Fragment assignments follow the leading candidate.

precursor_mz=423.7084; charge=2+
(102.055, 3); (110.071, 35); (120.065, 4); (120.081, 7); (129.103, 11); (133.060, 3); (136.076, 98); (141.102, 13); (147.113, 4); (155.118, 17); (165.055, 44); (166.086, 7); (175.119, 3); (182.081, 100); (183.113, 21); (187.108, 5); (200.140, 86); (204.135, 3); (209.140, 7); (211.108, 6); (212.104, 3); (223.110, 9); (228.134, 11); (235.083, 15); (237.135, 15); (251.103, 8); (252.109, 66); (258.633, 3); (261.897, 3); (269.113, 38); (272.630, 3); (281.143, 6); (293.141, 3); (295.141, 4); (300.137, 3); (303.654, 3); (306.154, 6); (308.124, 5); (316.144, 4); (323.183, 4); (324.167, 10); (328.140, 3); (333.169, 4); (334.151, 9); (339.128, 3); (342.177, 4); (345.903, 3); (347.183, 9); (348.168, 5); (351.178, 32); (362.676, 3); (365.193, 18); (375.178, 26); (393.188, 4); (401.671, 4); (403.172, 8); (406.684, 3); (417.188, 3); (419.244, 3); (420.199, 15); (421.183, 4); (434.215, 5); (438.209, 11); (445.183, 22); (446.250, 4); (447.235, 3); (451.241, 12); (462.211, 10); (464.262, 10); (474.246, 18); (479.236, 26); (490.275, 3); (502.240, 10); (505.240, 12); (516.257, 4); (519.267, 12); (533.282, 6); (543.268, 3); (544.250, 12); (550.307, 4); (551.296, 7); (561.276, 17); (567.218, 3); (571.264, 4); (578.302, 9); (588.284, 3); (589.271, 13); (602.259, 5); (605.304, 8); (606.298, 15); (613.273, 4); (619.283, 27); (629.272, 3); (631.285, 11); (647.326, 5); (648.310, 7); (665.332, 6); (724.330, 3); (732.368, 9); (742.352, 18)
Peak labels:
| m/z | ion |
|---|---|
| 182.081 | y1 |
| 269.113 | y2 |
| 505.240 | y4 |
| 619.283 | y5 |
| 732.368 | y6 |
| 228.134 | b2 |
| 342.177 | b3 |
| 479.236 | b4 |
| 578.302 | b5 |
| 665.332 | b6 |
| 333.169 | b6++ |
| 251.103 | y2-H2O |
| 602.259 | y5-NH3 |
| 211.108 | b2-NH3 |
| 324.167 | b3-H2O |
| 462.211 | b4-NH3 |
| 561.276 | b5-NH3 |
| 281.143 | b5-NH3++ |
| 647.326 | b6-H2O |
| 648.310 | b6-NH3 |
| 200.140 | a2 |
| 451.241 | a4 |
| 550.307 | a5 |
| 187.108 | internal VS |
| 209.140 | internal HV-CO |
| 237.135 | internal HV |
| 252.109 | internal NH |
| 351.178 | internal NHV |
| 365.193 | internal LNH |
| 438.209 | internal NHVS |
| 464.262 | internal LNHV |
| 110.071 | imm(H) |
| 136.076 | imm(Y) |
Interpretation: NLNHVSY (prob. 0.99)
Formula: C37H55N11O12
Precursor error: -1.1 ppm
Matched intensity: 59%
Backbone bonds with an ion: 6 of 6
Observed mass: 845.402 Da
Specificity: one end was not made by the enzyme

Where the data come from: In terms of species, the sample is from Homo sapiens. Sample conditions: strain: HEK293T; material: cells, anti-FLAG immunoprecipitate (DVL3 gel band); genotype: FLAG-DVL3 overexpression; treatment: PKCδ co-expression; extract: unenriched digest. Cleavage enzyme: trypsin. Peptides were fragmented with HCD and the spectra were recorded on LTQ Orbitrap Elite.